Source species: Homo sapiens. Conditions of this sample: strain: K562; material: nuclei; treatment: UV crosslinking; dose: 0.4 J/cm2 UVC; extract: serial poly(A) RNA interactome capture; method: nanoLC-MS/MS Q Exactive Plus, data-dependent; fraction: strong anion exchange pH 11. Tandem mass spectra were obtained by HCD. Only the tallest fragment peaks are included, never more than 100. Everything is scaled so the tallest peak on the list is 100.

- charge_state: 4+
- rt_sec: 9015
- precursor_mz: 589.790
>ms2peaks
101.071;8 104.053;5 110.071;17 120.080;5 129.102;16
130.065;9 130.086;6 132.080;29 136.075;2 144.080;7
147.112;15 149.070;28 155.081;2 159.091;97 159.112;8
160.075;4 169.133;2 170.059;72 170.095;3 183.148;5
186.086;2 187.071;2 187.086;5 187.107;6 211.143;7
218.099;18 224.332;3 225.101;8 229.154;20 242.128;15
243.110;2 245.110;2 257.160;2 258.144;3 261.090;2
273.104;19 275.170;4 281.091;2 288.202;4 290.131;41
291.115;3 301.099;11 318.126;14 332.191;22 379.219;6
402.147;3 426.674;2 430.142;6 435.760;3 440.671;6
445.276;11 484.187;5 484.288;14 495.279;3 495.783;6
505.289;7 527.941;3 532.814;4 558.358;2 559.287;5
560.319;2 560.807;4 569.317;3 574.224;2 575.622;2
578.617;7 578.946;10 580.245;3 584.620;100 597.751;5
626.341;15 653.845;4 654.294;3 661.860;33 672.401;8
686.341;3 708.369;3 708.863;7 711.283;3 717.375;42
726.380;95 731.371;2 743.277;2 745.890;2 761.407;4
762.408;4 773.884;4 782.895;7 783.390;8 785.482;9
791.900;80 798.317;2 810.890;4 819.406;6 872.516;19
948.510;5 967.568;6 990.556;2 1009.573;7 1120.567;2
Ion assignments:
- y1 +K, 147.112
- y2 +Q, 275.170
- y3 +G, 332.191
- y4 +L, 445.276
- y5 +I, 558.358
- y6 +N, 672.401
- y7 +L, 785.482
- y8 +S, 872.516
- y9 +H, 1009.573
- y9^2, 505.289
- y10^2 +Q, 569.317
- y11^2 +N, 626.341
- y12^2 +A, 661.860
- y13^2 +E, 726.380
- y1-H2O, 129.102
- y1-NH3, 130.086
- y2-H2O, 257.160
- y2-NH3, 258.144
- y10-H2O^2, 560.319
- y10-NH3^2, 560.807
- y13-H2O^2, 717.375
- a1, 101.071
- imm(M), 104.053
- imm(H), 110.071
- imm(W), 159.091
Assignment: QDATRWM[+15.9949]EANQHSLNILGQK, 99%
Molecular formula: C99H158N32O33S | Calculated monoisotopic mass: 2355.1390 Da | Cleavages seen: 13 of 19 | Protein match: RNA-binding protein 10 (RBM10, P98175) | Location: 182-201 | Species: Homo sapiens | Observed mass: 2355.131 Da